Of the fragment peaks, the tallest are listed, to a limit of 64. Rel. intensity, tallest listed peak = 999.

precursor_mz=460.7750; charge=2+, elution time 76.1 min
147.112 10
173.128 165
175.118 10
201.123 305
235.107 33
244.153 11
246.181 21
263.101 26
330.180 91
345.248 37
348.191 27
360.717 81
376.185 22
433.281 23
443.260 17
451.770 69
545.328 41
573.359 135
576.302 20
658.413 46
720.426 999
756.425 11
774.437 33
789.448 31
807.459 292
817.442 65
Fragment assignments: {"147.112": "y1", "246.181": "y2", "345.248": "y3", "573.359": "y5", "720.426": "y6", "360.717": "y6++", "807.459": "y7", "201.123": "b2", "348.191": "b3", "576.302": "b5", "774.437": "b7", "789.448": "y7-H2O", "330.180": "b3-H2O", "443.260": "b4-H2O", "756.425": "b7-H2O", "173.128": "a2", "451.770": "p-H2O++", "235.107": "SF internal", "376.185": "FLD internal"}
Best match: ISFLDVVK
Confidence: confident, 99%
Mods: none
Molecular formula: C44H73N9O12
Calculated monoisotopic mass: 919.5379 Da

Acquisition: Digestion: trypsin. Instrument: LTQ Orbitrap Velos (fragmentation by CID).